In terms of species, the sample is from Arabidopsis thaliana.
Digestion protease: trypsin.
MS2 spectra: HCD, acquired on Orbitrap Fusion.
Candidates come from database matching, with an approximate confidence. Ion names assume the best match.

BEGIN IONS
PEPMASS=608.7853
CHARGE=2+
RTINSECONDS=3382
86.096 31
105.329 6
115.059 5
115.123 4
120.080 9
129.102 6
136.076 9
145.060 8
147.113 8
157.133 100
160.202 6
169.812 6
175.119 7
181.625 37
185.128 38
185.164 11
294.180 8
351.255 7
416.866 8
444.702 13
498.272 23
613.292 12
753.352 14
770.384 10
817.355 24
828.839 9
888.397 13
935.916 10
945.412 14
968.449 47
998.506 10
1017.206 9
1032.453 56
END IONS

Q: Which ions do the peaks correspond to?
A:
y1	147.113
y2	294.180
y4	498.272
y5	613.292
y7	817.355
y8	888.397
y8^2	444.702
y9	945.412
y10	1032.453
b2	185.128
y1-H2O	129.102
y7-CH4SO	753.352
y10-CH4SO	968.449
a2	157.133
int SG	145.060
immonium L/I	86.096
immonium F	120.080

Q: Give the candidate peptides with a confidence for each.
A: {"AISGAGM(+15.99)DGFFK": 0.99}